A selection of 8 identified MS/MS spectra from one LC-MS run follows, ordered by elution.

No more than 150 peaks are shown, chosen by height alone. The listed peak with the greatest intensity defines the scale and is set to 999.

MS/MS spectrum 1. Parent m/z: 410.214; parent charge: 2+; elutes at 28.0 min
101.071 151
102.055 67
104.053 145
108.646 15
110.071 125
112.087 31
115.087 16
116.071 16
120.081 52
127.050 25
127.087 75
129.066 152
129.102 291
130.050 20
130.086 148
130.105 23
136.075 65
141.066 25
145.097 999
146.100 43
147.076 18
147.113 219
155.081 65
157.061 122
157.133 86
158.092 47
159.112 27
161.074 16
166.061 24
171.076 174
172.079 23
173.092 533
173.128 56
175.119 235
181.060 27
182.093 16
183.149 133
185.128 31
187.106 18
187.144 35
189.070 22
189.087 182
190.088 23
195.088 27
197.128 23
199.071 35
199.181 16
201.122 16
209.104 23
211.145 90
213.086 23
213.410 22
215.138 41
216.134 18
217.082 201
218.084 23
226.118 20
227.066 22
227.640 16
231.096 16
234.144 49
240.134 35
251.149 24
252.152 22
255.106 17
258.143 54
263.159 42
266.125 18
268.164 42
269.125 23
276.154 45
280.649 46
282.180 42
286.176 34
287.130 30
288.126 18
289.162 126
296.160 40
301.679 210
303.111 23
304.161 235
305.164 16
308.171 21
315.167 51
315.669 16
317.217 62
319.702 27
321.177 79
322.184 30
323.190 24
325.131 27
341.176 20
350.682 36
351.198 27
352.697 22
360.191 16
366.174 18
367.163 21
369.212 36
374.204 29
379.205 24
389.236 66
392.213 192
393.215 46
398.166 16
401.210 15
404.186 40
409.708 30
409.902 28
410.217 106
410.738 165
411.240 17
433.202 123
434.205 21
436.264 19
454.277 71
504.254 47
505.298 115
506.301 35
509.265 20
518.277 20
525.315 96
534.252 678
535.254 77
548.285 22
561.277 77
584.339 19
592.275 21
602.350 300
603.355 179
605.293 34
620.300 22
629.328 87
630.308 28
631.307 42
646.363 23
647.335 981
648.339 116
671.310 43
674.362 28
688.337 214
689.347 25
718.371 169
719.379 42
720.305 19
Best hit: TALTEER
Confidence in the match: near certain
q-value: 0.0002 | Protein: BAR/IMD domain-containing adapter protein 2 (Baiap2, Q8BKX1) | Residues the ladder does not order: none
Fragment annotation:
imm(E)	102.06
imm(R-NH3)	112.09
a2	145.10
a2 isotope	146.10
b2-H2O	155.08
internal-AL-CO	157.13
y1-NH3	158.09
b2	173.09
y1	175.12
internal-AL	185.13
internal-LT-CO	187.14
internal-LT-H2O	197.13
internal-TE-H2O	213.09
internal-LT	215.14
internal-TE	231.10
b3-H2O	268.16
b3	286.18
y2	304.16
y2 isotope	305.16
y5-H2O^2	315.17
y5-H2O^2 isotope	315.67
y6-H2O^2	350.68
b4-H2O	369.21
prec-H2O^2	401.21
prec^2	410.22
y3	433.20
y3 isotope	434.21
y4	534.25
y4 isotope	535.25
y5-H2O	629.33
y5-NH3	630.31
y5	647.34
y5 isotope	648.34
y6	718.37
y6 isotope	719.38

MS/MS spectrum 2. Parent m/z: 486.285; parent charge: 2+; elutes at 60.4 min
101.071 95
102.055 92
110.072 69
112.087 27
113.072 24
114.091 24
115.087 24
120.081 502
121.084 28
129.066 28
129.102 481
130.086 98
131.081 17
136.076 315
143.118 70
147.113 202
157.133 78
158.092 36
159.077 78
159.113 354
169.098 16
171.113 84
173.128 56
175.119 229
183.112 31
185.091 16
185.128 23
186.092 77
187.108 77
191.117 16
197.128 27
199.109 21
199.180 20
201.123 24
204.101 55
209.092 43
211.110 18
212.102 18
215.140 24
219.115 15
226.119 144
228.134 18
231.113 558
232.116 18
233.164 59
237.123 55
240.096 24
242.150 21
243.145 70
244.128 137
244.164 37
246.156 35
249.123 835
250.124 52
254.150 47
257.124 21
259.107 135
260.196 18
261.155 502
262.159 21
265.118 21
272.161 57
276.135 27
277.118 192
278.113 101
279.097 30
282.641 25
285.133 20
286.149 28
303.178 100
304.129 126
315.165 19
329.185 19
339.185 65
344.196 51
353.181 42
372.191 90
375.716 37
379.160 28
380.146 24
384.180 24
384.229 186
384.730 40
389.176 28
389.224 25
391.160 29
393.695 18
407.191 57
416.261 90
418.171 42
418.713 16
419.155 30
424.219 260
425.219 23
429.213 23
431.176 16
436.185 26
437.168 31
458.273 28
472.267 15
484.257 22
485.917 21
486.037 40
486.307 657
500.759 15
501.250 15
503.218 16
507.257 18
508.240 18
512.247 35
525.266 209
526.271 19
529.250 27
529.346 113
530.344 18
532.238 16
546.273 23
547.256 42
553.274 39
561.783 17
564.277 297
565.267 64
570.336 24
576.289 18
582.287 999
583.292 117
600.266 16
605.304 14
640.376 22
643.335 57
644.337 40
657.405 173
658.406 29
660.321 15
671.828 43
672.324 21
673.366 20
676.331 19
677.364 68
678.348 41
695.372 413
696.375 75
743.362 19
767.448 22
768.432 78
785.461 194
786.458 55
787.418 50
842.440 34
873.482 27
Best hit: SVQQLIQR
Confidence in the match: very likely
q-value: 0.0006 | Protein: Xaa-Pro aminopeptidase 3 (Xpnpep3, B7ZMP1) | Residues the ladder does not order: S1-V2
Fragment annotation:
imm(Q)	101.07
imm(R-NH3)	112.09
y1-NH3	158.09
a2	159.11
b2-H2O	169.10
y1	175.12
b2	187.11
y2-NH3	286.15
y2	303.18
b3	315.17
y3	416.26
y4	529.35
y5-NH3	640.38
y5	657.41
y5 isotope	658.41
y6-NH3	768.43
y6	785.46
y6 isotope	786.46
Likely interfering peptide: EFLGTYNK, 2+, precursor 486.25. Ions: y1 147.11, y2 261.16, b2 277.12, y3 424.22, y4 525.27, y5 582.29, y6 695.37, y7 842.44

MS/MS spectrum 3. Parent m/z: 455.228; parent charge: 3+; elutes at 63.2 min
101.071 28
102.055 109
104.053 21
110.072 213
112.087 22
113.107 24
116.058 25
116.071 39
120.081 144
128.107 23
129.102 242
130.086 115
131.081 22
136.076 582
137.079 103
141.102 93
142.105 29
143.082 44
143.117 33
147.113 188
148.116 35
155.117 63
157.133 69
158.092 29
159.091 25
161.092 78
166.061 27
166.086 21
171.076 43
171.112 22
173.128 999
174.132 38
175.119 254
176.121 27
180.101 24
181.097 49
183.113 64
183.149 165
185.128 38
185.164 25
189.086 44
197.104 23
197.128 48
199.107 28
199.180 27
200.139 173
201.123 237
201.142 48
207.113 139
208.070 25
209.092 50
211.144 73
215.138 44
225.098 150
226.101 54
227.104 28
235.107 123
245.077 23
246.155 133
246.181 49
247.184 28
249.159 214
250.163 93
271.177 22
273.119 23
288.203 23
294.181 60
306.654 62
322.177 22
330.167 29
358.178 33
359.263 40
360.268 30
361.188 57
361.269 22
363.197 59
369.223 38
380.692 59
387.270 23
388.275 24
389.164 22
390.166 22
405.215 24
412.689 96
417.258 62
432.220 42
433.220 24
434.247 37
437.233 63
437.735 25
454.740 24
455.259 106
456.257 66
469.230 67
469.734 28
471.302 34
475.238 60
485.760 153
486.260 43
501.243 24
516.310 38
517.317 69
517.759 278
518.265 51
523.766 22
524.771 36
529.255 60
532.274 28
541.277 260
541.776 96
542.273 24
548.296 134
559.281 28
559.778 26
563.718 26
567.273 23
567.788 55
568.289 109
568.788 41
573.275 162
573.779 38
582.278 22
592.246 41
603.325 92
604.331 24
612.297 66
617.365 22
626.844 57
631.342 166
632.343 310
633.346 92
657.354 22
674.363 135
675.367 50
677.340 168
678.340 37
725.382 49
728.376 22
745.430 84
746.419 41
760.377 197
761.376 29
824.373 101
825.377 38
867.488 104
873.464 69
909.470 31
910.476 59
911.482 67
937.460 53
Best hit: SLEPLM[+15.9949]EMNKR
Confidence in the match: near certain
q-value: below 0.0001 | Protein: Disks large homolog 2 (Dlg2, Q91XM9) | Residues the ladder does not order: S1-L2, N9-K10
Fragment annotation:
imm(E)	102.06
imm(M)	104.05
imm(R-NH3)	112.09
y1-NH3	158.09
a2	173.13
a2 isotope	174.13
y1	175.12
y1 isotope	176.12
b2-H2O	183.11
b2	201.12
b3	330.17
internal-PLM[+15.9949]	358.18
y6-CH4SO^2	380.69
internal-LM[+15.9949]E	390.17
y6^2	412.69
y3	417.26
y7-CH4SO^2	437.23
y7-CH4SO^2 isotope	437.74
y7^2	469.23
y7^2 isotope	469.73
y8-CH4SO^2	485.76
y8-CH4SO^2 isotope	486.26
y8^2	517.76
y8^2 isotope	518.27
y4	548.30
y9-H2O^2	573.28
y9-H2O^2 isotope	573.78
y9^2	582.28
y5	677.34
y5 isotope	678.34
y6-CH4SO	760.38
y6-CH4SO isotope	761.38
y6	824.37
y6 isotope	825.38
y7-CH4SO	873.46
y7	937.46

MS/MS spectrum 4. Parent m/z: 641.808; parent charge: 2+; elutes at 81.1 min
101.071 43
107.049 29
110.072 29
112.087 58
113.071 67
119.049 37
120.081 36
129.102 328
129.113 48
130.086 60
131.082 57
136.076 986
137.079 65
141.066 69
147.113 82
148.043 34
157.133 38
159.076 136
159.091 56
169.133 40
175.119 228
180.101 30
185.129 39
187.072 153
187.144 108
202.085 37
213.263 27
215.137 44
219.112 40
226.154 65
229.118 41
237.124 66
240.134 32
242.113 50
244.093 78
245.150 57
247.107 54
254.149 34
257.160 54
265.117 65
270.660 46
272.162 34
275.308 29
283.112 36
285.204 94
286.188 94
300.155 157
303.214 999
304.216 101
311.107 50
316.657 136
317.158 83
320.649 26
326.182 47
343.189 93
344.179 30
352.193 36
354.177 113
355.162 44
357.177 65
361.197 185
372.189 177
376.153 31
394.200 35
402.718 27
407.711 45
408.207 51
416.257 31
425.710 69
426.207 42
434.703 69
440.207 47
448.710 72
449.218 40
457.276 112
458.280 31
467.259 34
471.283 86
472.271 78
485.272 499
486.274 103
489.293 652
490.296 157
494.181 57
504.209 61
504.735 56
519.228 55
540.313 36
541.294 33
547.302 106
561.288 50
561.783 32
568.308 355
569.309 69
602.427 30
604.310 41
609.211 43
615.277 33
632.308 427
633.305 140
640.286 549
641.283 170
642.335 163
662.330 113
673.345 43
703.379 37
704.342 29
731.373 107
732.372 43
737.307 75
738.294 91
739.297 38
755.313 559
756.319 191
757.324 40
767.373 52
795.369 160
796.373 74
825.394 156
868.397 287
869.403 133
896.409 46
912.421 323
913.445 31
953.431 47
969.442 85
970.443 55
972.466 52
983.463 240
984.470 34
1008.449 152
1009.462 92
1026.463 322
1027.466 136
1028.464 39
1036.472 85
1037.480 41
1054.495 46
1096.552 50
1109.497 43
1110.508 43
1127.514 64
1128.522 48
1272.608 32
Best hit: GELASYDMQLR
Confidence in the match: near certain
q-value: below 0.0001 | Protein: Isocitrate dehydrogenase [NAD] subunit, mitochondrial (Idh3b, Q91VA7) | Residues the ladder does not order: G1-E2, M8-L10
Fragment annotation:
imm(Q)	101.07
imm(R-NH3)	112.09
imm(R)	129.11
imm(Y)	136.08
imm(Y) isotope	137.08
a2	159.08
y1	175.12
b2	187.07
a3	272.16
b3	300.16
y4	547.30
y5	662.33
y6	825.39
y7	912.42
y8	983.46
y8 isotope	984.47
y9	1096.55

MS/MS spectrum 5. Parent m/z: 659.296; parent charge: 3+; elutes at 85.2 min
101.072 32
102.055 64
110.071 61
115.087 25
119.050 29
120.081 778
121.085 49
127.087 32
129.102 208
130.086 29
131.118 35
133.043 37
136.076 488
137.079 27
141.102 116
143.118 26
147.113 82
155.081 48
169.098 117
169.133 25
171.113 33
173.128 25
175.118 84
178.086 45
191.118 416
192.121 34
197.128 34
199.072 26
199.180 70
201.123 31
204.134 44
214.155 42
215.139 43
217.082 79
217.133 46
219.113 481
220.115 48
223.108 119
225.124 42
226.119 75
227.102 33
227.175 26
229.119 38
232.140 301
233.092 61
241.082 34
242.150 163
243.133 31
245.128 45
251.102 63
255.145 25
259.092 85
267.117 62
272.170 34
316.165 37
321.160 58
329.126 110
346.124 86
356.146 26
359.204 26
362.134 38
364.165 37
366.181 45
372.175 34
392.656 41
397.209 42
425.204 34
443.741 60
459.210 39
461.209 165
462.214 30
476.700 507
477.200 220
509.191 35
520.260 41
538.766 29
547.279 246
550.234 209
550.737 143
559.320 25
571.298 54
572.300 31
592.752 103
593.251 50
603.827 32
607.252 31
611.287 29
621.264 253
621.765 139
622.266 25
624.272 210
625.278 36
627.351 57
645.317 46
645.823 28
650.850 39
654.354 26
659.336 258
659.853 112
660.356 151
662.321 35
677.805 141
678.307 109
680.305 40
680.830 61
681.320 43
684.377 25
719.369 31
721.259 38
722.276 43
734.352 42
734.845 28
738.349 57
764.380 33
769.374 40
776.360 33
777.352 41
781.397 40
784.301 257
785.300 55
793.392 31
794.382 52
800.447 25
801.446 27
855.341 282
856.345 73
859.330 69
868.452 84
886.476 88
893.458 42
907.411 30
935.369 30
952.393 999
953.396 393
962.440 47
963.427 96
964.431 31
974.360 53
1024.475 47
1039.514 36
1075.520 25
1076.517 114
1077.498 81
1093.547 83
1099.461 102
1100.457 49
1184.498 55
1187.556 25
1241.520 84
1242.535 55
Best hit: YSEEILGPLDHDDQC[+57.0215]GK
Confidence in the match: near certain
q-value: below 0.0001 | Protein: Plexin-A4 (Plxna4, Q80UG2) | Residues the ladder does not order: Y1-S2, P8-L9, D13-Q14
Fragment annotation:
imm(Q)	101.07
imm(E)	102.06
imm(H)	110.07
y1-H2O	129.10
y1-NH3	130.09
imm(C(cam))	133.04
imm(Y)	136.08
imm(Y) isotope	137.08
y1	147.11
y2	204.13
a2	223.11
b2-H2O	233.09
b2	251.10
b3-H2O	362.13
y3	364.17
b4	509.19
y10^2	592.75
y10^2 isotope	593.25
y5	607.25
y11^2	621.26
y11^2 isotope	621.77
y11^2 2nd isotope	622.27
y12^2	677.81
y12^2 isotope	678.31
y6	722.28
y13^2	734.35
y7	859.33
y8	974.36
y10	1184.50
y11	1241.52
Likely interfering peptide: AFFPAC[+57.0215]YGGDGR, 2+, precursor 659.29. Ions: y1 175.12, b2 219.11, y2 232.14, b3 366.18, y5 461.21, y6 624.27, y7 784.30, y8 855.34, y9 952.39, y10 1099.46

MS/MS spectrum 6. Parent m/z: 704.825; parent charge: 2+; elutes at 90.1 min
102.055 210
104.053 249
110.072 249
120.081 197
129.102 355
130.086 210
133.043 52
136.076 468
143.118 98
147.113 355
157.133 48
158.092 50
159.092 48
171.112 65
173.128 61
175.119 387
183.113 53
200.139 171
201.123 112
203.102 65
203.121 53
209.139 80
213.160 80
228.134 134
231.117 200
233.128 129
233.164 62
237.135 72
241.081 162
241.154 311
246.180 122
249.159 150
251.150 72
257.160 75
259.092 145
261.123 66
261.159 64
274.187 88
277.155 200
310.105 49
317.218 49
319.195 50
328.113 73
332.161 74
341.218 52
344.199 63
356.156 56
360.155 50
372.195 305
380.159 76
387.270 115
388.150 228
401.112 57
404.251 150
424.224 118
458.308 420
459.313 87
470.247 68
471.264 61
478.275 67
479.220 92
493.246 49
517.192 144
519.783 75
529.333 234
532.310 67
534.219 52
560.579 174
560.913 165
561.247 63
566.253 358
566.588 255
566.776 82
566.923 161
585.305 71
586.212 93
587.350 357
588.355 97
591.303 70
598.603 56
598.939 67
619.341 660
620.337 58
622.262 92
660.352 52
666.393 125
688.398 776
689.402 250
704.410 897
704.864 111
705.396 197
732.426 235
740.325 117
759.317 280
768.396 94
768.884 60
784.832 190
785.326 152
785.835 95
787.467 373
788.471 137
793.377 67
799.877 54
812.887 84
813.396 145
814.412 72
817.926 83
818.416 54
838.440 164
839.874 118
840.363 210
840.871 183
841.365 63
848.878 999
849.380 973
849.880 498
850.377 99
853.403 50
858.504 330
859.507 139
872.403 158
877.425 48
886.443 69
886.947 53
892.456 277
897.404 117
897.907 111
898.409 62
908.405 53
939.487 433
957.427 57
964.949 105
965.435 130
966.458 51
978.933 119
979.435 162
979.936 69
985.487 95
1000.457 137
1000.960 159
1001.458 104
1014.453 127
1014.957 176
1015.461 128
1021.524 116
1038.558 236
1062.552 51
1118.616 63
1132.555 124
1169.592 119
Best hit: [-17.0265]-QFEEC[+57.0215]ISQSAVK
Confidence in the match: near certain
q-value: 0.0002 | Protein: Mitofusin-2 (Mfn2, Q80U63) | Residues the ladder does not order: Q1-E3
Fragment annotation:
imm(E)	102.06
imm(F)	120.08
y1-H2O	129.10
y1-NH3	130.09
imm(C(cam))	133.04
y1	147.11
y2	246.18
y3	317.22
a3	360.16
b3	388.15
y4	404.25
b4	517.19
y5	532.31
y6	619.34
y7	732.43
y8	892.46
Likely interfering peptide: KGYFEDRRPSANC[+57.0215]DPYAVTEAIVR, 4+, precursor 704.35. Ions: y1 175.12, y2 274.19, y3 387.27, y4 458.31, y5 587.35, y6 688.40, b6 740.33, y7 787.47, y8 858.50, y10 1118.62

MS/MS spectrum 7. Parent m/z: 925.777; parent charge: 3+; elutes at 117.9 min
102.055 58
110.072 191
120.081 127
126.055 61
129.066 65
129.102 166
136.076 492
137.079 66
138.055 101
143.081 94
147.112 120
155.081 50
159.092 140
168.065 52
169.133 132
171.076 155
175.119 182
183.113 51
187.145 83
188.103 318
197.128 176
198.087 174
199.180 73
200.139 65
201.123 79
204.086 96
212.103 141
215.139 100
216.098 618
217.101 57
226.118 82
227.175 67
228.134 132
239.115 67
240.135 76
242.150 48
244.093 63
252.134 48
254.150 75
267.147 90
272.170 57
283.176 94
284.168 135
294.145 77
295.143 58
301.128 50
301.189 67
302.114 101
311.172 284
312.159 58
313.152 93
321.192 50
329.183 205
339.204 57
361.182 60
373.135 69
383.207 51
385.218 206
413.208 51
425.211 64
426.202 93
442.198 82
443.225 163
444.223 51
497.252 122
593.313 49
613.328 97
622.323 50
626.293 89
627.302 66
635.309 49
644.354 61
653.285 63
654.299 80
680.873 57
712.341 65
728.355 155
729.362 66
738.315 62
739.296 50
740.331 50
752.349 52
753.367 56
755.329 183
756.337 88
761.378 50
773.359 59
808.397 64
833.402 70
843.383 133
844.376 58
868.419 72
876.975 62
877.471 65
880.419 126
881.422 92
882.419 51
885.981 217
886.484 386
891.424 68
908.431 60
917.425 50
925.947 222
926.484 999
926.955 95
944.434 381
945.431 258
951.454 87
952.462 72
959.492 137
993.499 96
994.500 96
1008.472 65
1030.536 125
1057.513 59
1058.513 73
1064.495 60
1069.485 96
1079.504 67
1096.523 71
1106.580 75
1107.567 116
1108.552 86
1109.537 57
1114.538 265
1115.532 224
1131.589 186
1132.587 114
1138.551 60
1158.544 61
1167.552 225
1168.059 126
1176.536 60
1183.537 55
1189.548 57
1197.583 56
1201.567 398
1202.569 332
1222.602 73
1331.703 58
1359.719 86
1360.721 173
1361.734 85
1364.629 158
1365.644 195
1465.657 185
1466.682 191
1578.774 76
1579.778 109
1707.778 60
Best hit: NTLNPVWNEELTYSGITDDDITHK
Confidence in the match: near certain
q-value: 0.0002 | Protein: Double C2-like domain-containing protein alpha (Doc2a, Q7TNF0) | Residues the ladder does not order: N1-T2, P5-E10, L11-T12, D20-I21
Fragment annotation:
imm(E)	102.06
imm(H)	110.07
y1-H2O	129.10
imm(Y)	136.08
imm(Y) isotope	137.08
y1	147.11
imm(W)	159.09
internal-PV-CO	169.13
internal-TL-CO	187.15
a2	188.10
internal-PV	197.13
b2-H2O	198.09
internal-LN-CO	200.14
internal-NP	212.10
internal-TL	215.14
b2	216.10
b2 isotope	217.10
internal-LN	228.13
internal-TH	239.12
internal-NE	244.09
y2-NH3	267.15
y2	284.17
internal-WN	301.13
a3	301.19
b3-H2O	311.17
b3-NH3	312.16
b3	329.18
internal-NEE	373.14
internal-PVW	383.21
y3	385.22
b4-H2O	425.21
b4-NH3	426.20
b4	443.23
internal-NPVW	497.25
y5	613.33
b6-NH3	622.32
internal-PVWNE	626.29
internal-PVWNE isotope	627.30
y6	728.36
y6 isotope	729.36
internal-PVWNEE	755.33
internal-PVWNEE isotope	756.34
b7-NH3	808.40
y7	843.38
y8	944.43
y8 isotope	945.43
y9	1057.51
y9 isotope	1058.51
y10-H2O	1096.52
y10	1114.54
y10 isotope	1115.53
y20-NH3^2	1158.54
y11	1201.57
y11 isotope	1202.57
y12	1364.63
y12 isotope	1365.64
y14	1578.77
y14 isotope	1579.78

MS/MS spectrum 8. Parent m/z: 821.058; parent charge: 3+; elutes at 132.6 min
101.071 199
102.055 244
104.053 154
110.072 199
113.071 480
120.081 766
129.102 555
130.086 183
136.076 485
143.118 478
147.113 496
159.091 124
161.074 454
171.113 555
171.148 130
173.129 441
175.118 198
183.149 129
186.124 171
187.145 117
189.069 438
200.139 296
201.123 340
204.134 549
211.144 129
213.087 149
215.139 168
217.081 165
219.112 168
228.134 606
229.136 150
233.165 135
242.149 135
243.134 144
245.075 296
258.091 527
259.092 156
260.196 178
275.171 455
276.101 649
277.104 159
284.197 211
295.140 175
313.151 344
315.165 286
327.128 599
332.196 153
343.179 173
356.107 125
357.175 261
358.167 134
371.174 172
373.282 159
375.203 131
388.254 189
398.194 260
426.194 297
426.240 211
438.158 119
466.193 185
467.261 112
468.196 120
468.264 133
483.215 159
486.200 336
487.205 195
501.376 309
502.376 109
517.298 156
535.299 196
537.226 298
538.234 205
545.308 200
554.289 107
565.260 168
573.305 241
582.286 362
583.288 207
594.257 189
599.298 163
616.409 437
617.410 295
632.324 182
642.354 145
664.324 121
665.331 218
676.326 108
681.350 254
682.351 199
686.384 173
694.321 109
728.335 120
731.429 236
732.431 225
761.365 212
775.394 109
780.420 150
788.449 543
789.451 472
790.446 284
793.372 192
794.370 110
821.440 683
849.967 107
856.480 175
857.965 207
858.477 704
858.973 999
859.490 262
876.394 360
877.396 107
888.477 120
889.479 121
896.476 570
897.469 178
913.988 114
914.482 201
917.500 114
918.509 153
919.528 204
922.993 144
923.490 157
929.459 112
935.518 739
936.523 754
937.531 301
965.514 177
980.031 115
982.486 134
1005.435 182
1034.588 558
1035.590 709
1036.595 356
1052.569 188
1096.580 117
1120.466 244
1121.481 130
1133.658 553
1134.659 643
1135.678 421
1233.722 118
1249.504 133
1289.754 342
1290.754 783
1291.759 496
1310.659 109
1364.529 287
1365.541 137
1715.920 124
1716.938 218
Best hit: GIIPTNLFLQDEDEDEDELAGK
Confidence in the match: near certain
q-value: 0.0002 | Protein: Wolframin (Wfs1, P56695) | Residues the ladder does not order: G1-I2, P4-Q10
Fragment annotation:
imm(Q)	101.07
imm(E)	102.06
imm(F)	120.08
y1-H2O	129.10
y1-NH3	130.09
a2	143.12
y1	147.11
b2	171.11
y2-H2O	186.12
y2	204.13
y3	275.17
b3	284.20
y4	388.25
y5	517.30
y6	632.32
y7	761.37
y8	876.39
y8 isotope	877.40
y9	1005.44
y10	1120.47
y11	1249.50
y12	1364.53
y12 isotope	1365.54

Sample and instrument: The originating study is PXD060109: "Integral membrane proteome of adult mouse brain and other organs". The origin of the sample is Mus musculus. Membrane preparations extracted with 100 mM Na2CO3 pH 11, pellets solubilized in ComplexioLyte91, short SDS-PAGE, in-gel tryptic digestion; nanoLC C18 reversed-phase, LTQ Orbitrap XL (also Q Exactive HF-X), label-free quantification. Experimental condition: genotype: wild type; material: forebrain; extract: integral membrane fraction (carbonate-extracted); time: adult. Proteolytic enzyme: trypsin.